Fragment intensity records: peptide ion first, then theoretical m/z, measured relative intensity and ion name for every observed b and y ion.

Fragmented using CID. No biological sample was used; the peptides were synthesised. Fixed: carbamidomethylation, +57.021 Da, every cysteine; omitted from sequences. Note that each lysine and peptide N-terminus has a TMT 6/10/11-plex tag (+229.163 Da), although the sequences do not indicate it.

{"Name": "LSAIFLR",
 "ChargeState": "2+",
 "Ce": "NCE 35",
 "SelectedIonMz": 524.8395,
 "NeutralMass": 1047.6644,
 "peak_list": [[874.56,47.0,"b6"],[761.48,100.0,"b5"],[706.42,53.0,"y6"],[619.39,11.0,"y5"],[614.41,82.0,"b4"],[548.36,6.0,"y4"],[501.32,34.0,"b3"],[435.27,6.0,"y3"],[430.29,10.0,"b2"],[343.25,23.0,"b1"],[288.20,4.0,"y2"],[175.12,28.0,"y1"]]}

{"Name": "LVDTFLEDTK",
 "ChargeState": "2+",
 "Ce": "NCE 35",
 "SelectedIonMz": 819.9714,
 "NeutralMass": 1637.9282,
 "peak_list": [[1296.69,23.0,"y9"],[1263.67,3.0,"b9"],[1197.62,28.0,"y8"],[1162.62,89.0,"b8"],[1082.59,74.0,"y7"],[1047.59,16.0,"b7"],[981.55,12.0,"y6"],[918.55,17.0,"b6"],[834.48,17.0,"y5"],[805.47,17.0,"b5"],[721.39,21.0,"y4"],[658.40,14.0,"b4"],[592.35,20.0,"y3"],[557.35,99.0,"b3"],[477.32,100.0,"y2"],[442.32,21.0,"b2"],[376.28,10.0,"y1"],[343.25,23.0,"b1"]]}

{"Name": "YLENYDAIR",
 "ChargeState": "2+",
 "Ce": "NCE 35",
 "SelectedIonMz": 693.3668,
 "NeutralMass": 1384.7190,
 "peak_list": [[1211.61,18.0,"b8"],[1098.53,29.0,"b7"],[1027.49,100.0,"b6"],[993.50,24.0,"y8"],[912.47,8.0,"b5"],[880.42,13.0,"y7"],[751.37,27.0,"y6"],[749.40,18.0,"b4"],[637.33,5.0,"y5"],[635.36,41.0,"b3"],[506.32,18.0,"b2"],[474.27,3.0,"y4"],[393.23,22.0,"b1"],[376.19,1.0,"y6 2+"],[359.24,69.0,"y3"],[288.20,2.0,"y2"]]}

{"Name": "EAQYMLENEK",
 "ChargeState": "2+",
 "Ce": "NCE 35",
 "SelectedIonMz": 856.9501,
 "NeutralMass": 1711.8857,
 "peak_list": [[1354.69,61.4,"y9"],[1337.62,43.2,"b9"],[1283.65,31.8,"y8"],[1208.58,18.2,"b8"],[1155.59,63.6,"y7"],[1094.54,75.0,"b7"],[992.53,68.2,"y6"],[965.50,54.5,"b6"],[861.49,22.7,"y5"],[748.40,61.4,"y4"],[721.37,100.0,"b4"],[677.85,4.5,"y9 2+"],[642.33,4.5,"y8 2+"],[619.36,86.4,"y3"],[578.30,2.3,"y7 2+"],[558.31,75.0,"b3"],[505.32,34.1,"y2"],[431.25,4.5,"y5 2+"],[430.25,34.1,"b2"],[376.28,75.0,"y1"],[359.21,43.2,"b1"]]}

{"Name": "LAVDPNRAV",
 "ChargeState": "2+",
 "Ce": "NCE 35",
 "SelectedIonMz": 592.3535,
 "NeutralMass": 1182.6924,
 "peak_list": [[841.45,3.0,"y8"],[770.42,1.0,"y7"],[628.39,99.0,"b4"],[556.32,100.0,"y5"],[533.81,2.0,"b8 2+"],[513.36,3.0,"b3"],[498.30,3.0,"b7 2+"],[414.29,2.0,"b2"],[343.25,2.0,"b1"],[230.14,1.0,"y4 2+"]]}